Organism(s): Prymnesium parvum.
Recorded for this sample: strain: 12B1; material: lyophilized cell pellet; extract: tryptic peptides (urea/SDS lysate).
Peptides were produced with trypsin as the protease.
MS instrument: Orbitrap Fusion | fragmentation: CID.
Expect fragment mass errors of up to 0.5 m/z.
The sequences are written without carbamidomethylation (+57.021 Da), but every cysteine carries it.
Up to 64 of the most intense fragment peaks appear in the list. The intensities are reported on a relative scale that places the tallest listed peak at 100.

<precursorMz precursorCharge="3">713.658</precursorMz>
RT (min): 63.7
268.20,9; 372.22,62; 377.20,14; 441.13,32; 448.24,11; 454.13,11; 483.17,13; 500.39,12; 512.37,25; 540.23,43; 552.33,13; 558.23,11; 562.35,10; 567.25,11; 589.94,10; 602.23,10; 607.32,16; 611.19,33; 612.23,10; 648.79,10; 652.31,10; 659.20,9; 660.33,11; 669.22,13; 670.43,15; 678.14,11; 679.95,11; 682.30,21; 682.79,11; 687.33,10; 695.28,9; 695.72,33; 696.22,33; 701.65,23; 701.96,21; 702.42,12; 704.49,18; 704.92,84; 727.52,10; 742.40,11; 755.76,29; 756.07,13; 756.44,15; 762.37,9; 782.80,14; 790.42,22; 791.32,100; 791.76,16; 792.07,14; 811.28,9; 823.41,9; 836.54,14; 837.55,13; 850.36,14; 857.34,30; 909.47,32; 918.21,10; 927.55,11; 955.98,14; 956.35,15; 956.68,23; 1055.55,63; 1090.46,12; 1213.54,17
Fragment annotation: [(377.20, "y3 +SDR"), (448.24, "y4 +A"), (562.35, "y5 +N"), (790.42, "y7 +NN"), (918.21, "y8 +Q"), (755.76, "y14++"), (791.32, "y15++ +A"), (956.35, "y18++ +DDV"), (558.23, "b5"), (441.13, "b4-H2O"), (540.23, "b5-H2O"), (682.30, "b7-H2O"), (811.28, "b8-H2O"), (611.19, "b12++ or b6-H2O")]
Plausible peptides:
  EVDDVAAEAHALQNNNASDR, 90%
PTMs: none
Elemental formula: C85H135N29O36
Bond coverage: 8 of 19
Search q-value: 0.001
Protein: Intraflagellar transport protein 74 homolog (AB1Y20_008340, A0AB34IUB6)
Location: 167-186
Protein's organism: Prymnesium parvum
Order not shown by the fragments: E1-V2, D3-V5, A7-L12, S18-R20